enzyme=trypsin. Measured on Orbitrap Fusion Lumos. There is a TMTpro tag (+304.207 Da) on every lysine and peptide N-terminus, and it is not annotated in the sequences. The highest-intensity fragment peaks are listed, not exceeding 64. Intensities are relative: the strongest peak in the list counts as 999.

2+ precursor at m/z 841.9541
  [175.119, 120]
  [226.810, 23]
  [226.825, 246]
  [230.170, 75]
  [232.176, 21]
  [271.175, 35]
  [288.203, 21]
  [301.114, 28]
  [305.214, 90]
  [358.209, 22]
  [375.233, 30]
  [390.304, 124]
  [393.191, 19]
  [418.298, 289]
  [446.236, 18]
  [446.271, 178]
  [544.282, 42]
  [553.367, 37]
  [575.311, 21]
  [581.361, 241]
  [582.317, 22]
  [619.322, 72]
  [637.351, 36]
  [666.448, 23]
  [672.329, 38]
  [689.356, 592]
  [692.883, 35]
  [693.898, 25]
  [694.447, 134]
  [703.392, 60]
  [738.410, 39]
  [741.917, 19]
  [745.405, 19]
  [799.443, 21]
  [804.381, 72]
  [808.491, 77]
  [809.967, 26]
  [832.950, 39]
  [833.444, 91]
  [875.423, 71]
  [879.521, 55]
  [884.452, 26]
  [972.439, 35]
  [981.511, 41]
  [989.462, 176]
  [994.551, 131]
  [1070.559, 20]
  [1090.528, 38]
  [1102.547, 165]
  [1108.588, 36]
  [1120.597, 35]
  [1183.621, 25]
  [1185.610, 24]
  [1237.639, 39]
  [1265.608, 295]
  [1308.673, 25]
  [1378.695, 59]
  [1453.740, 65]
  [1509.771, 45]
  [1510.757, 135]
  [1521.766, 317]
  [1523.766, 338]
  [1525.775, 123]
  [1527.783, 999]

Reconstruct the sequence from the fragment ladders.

Precursor (2+) at m/z 841.9541: neutral mass 1681.894 Da.

y-ion series, C-terminus onward, starting at 19.018 (water plus a proton):
y1 175.119: +156.101 = R
y2 288.203: +113.084 = L/I
y3 375.233: +87.030 = S
y4 446.271: +71.038 = A
y5 575.311: +129.040 = E
y6 689.356: +114.045 = N
y7 804.381: +115.025 = D
y8 875.423: +71.042 = A
y9 989.462: +114.039 = N
y10 1102.547: +113.085 = L/I
y11 1265.608: +163.061 = Y
From the last y ion up to MH+: 417.29 = L/I with the terminal +304.21

Beginning at a proton (1.007), read the b ions from the N-terminus:
b1 418.298: +417.291 = L/I with the terminal +304.21
b2 581.361: +163.063 = Y
b3 694.447: +113.086 = L/I
b4 808.491: +114.044 = N
b5 879.521: +71.030 = A
b6 994.551: +115.030 = D
b7 1108.588: +114.037 = N
b8 1237.639: +129.051 = E
b9 1308.673: +71.034 = A
Last b ion to MH+ minus water: 356.22 = a gap (residues unknown)

The peptide that matches is LYINADNEASIR, with a calculated mass of 1681.896 Da. The mass differences alone cannot distinguish L from I.

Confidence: confident, 99%
Explained peaks: 689.36 y6 | 1265.61 y11 | 418.30 b1 | 581.36 b2 | 446.27 y4 | 989.46 y9 | 1102.55 y10 | 694.45 b3 | 994.55 b6 | 390.30 a1 | 175.12 y1 | 833.44 parent-NH3 2+ | 305.21 cleaved tag | 808.49 b4 | 804.38 y7 | 875.42 y8 | 1378.70 b10-NH3 | 879.52 b5 | 832.95 parent-H2O 2+ | 1237.64 b8 | 672.33 y6-NH3 | 553.37 a2 | 1108.59 b7 | 972.44 y9-NH3 | 271.18 y2-NH3 | 375.23 y3 | 301.11 internal NAD | 1308.67 b9 | 666.45 a3 | 358.21 y3-NH3 | 575.31 y5 | 288.20 y2